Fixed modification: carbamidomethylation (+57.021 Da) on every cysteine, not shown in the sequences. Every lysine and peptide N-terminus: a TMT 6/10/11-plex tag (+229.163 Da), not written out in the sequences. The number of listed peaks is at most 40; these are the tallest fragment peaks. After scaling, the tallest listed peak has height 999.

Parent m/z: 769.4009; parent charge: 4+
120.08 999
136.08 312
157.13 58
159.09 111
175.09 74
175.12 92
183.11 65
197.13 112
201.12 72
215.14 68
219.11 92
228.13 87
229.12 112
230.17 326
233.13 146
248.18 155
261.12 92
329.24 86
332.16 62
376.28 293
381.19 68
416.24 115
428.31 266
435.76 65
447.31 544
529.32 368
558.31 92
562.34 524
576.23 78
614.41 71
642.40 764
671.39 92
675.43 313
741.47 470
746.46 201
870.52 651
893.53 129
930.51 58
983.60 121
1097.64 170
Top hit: DALLVEINPYAEDAM[Oxidation]SGFFALDAK (0.99)
Molecular formula: C134[13C]8H218N28[15N]2O43S
Calculated monoisotopic mass: 3073.5724 Da
Precursor mass error: +0.7 ppm
Bonds covered: 13 of 23
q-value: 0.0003
Neutral mass: 3073.574 Da
Interpreted peaks:
120.08  F immonium
136.08  Y immonium
201.12  int VE-CO
219.11  int FA
228.13  int IN
229.12  int VE
230.17  whole tag
233.13  int PY-CO
261.12  int PY
332.16  int PYA
376.28  y1
416.24  b2
447.31  y2
529.32  b3
562.34  y3
576.23  int PYAED
614.41  a4
642.40  b4
675.43  y4
741.47  b5
746.46  y5
870.52  b6
893.53  y6
983.60  b7
1097.64  b8

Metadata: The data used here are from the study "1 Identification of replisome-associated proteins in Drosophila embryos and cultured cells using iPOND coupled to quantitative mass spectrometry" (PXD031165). The sample analysed here came from Drosophila melanogaster. Recorded for this sample: extract: iPOND streptavidin pull-down of EdU-labelled nascent chromatin; multiplexed conditions: EdU pulse and thymidine chase replicates. Proteins were subjected to digestion with trypsin. How were the ions fragmented? By HCD.